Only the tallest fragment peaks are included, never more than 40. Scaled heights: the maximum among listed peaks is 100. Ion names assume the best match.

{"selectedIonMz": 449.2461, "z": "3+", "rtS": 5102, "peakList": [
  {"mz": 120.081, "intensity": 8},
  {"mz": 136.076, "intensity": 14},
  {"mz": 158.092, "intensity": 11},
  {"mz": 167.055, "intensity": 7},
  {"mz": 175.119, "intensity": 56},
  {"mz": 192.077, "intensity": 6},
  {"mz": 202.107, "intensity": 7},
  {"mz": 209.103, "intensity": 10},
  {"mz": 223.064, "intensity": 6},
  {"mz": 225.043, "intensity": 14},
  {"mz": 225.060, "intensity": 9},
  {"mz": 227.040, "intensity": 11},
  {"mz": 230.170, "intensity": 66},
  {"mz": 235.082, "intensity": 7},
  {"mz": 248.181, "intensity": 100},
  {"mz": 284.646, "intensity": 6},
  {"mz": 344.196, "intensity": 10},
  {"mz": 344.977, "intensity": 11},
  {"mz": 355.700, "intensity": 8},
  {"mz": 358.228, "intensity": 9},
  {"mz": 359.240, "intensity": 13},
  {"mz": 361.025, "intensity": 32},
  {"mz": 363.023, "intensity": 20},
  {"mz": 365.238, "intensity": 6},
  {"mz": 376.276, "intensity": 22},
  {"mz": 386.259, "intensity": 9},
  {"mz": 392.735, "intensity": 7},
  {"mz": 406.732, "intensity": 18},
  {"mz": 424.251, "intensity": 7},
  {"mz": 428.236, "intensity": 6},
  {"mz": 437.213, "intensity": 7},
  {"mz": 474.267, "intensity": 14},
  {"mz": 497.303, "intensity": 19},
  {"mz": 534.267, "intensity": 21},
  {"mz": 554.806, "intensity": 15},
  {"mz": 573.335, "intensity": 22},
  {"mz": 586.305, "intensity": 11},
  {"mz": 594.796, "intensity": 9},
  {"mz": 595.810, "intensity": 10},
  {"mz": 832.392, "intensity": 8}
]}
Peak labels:
mz,ion
120.081,imm F
158.092,y1-NH3
175.119,y1
230.170,intact tag
358.228,b1
406.732,b5++
437.213,y3
497.303,b2-NH3
534.267,y4
586.305,b8++
832.392,y7
First choice: (+229.16)-QRPSNPFDR, 0.98
Modified residues: a TMT 6/10/11-plex tag on the N-terminus
Elemental formula: C55[13C]4H93N18[15N]O17
Calculated monoisotopic mass: 1344.7101 Da
Error: +4.7 ppm
Intensity explained: 36%
Bond coverage: 5 of 8
From protein: Palmitoyltransferase ZDHHC12 (ZDHHC12, Q96GR4)
Protein positions: 225-233
Taxon: Homo sapiens
Observed mass: 1344.716 Da
Order taken from the database: P3-N5, F7-D8

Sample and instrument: Sampled organism(s): Homo sapiens. Protein cleavage by trypsin. Fragmentation by HCD; spectra measured on Q Exactive.